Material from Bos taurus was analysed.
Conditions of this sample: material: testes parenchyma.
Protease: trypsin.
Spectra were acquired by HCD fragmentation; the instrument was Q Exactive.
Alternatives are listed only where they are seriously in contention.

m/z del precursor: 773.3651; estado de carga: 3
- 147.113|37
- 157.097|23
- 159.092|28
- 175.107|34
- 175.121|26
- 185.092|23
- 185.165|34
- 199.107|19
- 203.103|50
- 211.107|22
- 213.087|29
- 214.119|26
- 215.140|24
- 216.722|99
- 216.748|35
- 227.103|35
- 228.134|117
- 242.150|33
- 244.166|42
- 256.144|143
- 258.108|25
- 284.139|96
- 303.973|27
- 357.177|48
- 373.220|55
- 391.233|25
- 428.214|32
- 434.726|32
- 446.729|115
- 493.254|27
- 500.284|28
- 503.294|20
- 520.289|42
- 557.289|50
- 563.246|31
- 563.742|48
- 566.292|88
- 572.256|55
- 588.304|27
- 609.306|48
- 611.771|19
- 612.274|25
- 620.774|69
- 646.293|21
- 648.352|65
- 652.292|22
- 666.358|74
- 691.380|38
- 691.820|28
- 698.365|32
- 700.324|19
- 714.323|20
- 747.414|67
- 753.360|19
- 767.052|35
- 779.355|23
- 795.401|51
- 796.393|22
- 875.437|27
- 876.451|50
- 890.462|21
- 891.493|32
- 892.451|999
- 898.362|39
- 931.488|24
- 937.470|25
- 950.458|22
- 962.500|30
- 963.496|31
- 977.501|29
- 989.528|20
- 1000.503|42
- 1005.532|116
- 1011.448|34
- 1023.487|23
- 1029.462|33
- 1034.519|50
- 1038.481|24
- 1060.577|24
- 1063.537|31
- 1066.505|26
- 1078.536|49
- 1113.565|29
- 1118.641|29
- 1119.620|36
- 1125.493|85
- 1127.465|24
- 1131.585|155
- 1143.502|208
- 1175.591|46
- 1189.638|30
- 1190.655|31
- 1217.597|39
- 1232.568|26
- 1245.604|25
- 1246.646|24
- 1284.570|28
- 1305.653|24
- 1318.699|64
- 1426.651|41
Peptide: EGSGDGGRAELNPWPEYINTR (prob. 90%)
PTMs: none; Molecular formula: C99H148N30O35; Theoretical neutral mass: 2317.0723 Da; Precursor mass error: +0.5 ppm; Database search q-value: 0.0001; From protein: Threonine--tRNA ligase 1, cytoplasmic (TARS1, Q3ZBV8); Location: 37-57; Species: Bos taurus; Neutral mass: 2317.073 Da; Residues the ladder does not order: E1-G2, S3-L11, I18-T20
Peak identities: 159.092 (imm W); 175.121 (y1); 199.107 (int PE-CO); 227.103 (int PE); 256.144 (int PW-CO); 284.139 (int PW); 446.729 (y7++); 503.294 (y4); 563.246 (b12-H2O++); 563.742 (b12-NH3++); 572.256 (b12++); 588.304 (y9++); 611.771 (b13-H2O++); 612.274 (b13-NH3++); 620.774 (b13++); 648.352 (y5-H2O); 666.358 (y5); 795.401 (y6); 875.437 (y7-NH3); 892.451 (y7); 898.362 (b10-H2O); 1011.448 (b11-H2O); 1029.462 (b11); 1066.505 (y19++); 1078.536 (y8); 1125.493 (b12-H2O); 1143.502 (b12); 1175.591 (y9); 1426.651 (b14)
Another precursor seems to contribute: VQEAINSLGGSVFPK (2+), giving 147.113 (y1); 228.134 (b2); 244.166 (y2); 357.177 (b3); 391.233 (y3); 428.214 (b4); 691.380 (y7); 891.493 (y9); 1005.532 (y10); 1318.699 (y13)